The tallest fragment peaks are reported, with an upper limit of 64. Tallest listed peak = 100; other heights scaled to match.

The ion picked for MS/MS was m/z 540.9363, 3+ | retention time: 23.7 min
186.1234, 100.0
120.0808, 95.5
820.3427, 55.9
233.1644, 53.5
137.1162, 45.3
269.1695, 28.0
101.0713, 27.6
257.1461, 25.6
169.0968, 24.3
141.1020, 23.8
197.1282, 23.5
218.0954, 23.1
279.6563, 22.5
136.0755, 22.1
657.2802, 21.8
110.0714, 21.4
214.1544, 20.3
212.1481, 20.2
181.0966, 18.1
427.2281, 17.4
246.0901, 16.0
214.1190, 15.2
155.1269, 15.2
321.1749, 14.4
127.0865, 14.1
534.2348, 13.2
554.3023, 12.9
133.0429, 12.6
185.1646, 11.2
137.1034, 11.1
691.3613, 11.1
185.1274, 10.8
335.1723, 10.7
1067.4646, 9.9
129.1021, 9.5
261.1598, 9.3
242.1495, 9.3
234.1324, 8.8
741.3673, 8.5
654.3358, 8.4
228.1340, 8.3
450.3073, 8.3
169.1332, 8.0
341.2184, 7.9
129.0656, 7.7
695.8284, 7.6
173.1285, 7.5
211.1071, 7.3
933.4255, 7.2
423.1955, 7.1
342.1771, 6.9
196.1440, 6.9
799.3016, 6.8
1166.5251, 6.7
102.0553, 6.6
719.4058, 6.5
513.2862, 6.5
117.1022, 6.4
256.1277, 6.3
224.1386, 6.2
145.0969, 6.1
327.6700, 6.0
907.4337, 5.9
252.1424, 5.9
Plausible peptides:
  NVQLVC(cam)SEHGLDNK(+8): 99%
Formula: C60[13C]6H109N19[15N]2O24S; Theoretical neutral mass: 1619.7817 Da; Bond coverage: 9 of 13; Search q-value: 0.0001; From protein: ATPase family AAA domain-containing protein 5 (ATAD5, Q96QE3); Taxon: Homo sapiens
Marked peaks: 155.1269 y1 | 269.1695 y2 | 554.3023 y5 | 691.3613 y6 | 907.4337 y8 | 1067.4646 y9 | 534.2348 y9²⁺ | 1166.5251 y10 | 214.1190 b2 | 342.1771 b3 | 137.1162 y1-H2O | 252.1424 y2-NH3 | 695.8284 y12-NH3²⁺ | 186.1234 a2 | 341.2184 internal VQL | 423.1955 internal HGLD | 101.0713 immonium Q | 102.0553 immonium E | 110.0714 immonium H | 133.0429 immonium C(cam)

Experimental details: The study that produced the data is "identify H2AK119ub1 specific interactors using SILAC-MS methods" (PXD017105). The biological source of the sample is Homo sapiens. The sample: strain: HEK293T; material: nuclear extract pull-down; extract: mononucleosome pull-down, in-gel digest; bait: H2AK119ub1 mononucleosome and unmodified H2A mononucleosome mixed. Digestion was done with trypsin. Instrument: Q Exactive; fragmentation: HCD.